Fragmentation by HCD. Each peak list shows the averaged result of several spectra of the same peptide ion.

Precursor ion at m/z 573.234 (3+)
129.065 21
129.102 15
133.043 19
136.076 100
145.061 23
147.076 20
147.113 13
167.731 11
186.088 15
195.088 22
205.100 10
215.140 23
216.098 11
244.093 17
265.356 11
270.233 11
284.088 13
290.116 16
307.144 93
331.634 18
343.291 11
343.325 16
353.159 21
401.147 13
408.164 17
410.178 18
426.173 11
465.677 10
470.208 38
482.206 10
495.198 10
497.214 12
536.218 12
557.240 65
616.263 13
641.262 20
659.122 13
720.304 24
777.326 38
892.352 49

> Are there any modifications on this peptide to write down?
Yes, it has carbamidomethylation on C15.

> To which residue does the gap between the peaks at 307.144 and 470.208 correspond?
With a residue mass of 163.063, tyrosine (Y) matches the gap of 163.064.

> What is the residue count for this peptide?
The peptide has 16 residues.

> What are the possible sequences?
  SQHGSGSGQDGYSYC(+57.02)K [confident]

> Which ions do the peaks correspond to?
- 129.102: y1-H2O
- 133.043: immonium C(cam)
- 136.076: immonium Y
- 145.061: int GS
- 147.113: y1
- 186.088: int GQ
- 195.088: int HG
- 216.098: b2
- 244.093: int QD
- 290.116: y2-NH3
- 307.144: y2
- 353.159: b3
- 410.178: b4
- 470.208: y3
- 497.214: b5
- 536.218: b6-H2O
- 557.240: y4
- 641.262: b7
- 720.304: y5
- 777.326: y6
- 892.352: y7

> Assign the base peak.
m/z 136.076 is due to immonium Y, that is, the immonium ion of tyrosine.

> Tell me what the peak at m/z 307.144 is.
m/z 307.144 is labelled y2, which refers to the last 2 residues (CK), charge 1+.

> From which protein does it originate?
Hornerin (HRNR, Q86YZ3), residues 2799 to 2814.